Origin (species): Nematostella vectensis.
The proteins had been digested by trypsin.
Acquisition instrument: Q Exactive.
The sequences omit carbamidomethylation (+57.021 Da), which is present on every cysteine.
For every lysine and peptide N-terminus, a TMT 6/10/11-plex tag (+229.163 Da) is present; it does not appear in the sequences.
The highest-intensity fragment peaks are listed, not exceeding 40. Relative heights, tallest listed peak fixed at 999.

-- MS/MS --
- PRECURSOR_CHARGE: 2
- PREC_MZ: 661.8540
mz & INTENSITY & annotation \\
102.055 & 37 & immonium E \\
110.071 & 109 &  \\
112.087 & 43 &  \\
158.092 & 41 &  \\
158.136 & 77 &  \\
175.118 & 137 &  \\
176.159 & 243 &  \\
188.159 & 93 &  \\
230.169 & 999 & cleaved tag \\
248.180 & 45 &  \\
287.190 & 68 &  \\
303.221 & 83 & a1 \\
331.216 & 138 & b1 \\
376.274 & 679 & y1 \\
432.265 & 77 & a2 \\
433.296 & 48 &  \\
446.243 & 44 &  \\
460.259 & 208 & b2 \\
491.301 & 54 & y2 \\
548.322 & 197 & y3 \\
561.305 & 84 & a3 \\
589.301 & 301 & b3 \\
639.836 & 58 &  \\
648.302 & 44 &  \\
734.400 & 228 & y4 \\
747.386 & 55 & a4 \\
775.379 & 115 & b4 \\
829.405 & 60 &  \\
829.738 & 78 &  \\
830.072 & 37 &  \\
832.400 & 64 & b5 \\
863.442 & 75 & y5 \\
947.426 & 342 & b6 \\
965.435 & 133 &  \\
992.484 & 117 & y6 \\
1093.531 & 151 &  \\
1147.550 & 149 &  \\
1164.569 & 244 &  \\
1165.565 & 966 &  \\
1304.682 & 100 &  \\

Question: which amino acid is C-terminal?
Lysine (K).

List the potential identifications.
* TEEWGDK, high

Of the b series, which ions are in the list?
b1, b2, b3, b4, b5 and b6.

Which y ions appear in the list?
y1, y2, y3, y4, y5 and y6.

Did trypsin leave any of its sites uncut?
None were missed.

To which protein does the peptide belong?
Protein arginine N-methyltransferase (NEMVEDRAFT_v1g166119, A7S3Y9), residues 344 to 350.